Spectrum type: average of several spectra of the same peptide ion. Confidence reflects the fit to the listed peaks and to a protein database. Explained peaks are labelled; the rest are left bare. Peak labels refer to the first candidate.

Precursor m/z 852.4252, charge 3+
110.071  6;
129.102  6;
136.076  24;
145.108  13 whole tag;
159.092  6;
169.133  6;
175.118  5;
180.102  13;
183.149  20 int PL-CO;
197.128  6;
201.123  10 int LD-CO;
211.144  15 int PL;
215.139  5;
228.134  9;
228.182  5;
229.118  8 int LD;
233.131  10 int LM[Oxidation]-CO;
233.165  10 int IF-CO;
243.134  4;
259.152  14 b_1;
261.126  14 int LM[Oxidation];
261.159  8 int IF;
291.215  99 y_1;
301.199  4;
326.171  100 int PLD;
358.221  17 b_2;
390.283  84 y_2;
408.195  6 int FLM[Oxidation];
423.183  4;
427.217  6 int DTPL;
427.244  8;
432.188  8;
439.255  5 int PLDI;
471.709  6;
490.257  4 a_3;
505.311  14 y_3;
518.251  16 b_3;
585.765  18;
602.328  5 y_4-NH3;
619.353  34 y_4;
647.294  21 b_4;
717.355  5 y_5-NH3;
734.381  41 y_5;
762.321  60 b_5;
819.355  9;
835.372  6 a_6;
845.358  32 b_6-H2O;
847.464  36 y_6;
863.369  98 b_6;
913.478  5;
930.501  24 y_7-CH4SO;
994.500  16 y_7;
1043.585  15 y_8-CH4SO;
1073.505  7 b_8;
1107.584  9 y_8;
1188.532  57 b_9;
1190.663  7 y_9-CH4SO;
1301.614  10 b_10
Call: [iTRAQ4plex]-NVC[Carbamidomethyl]EDTPLDIFLM[Oxidation]LDNDVK[iTRAQ4plex], secure
Modifications: an iTRAQ 4-plex tag on the N-terminus, carbamidomethylation on C3, oxidation on M13 and an iTRAQ 4-plex tag on K19 | Molecular formula: C105[13C]6H179N25[15N]2O37S2 | Calculated monoisotopic mass: 2554.2539 Da | Share of listed intensity explained: 86%

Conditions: The sample derives from Plasmodium falciparum. Fragmentation was carried out by HCD.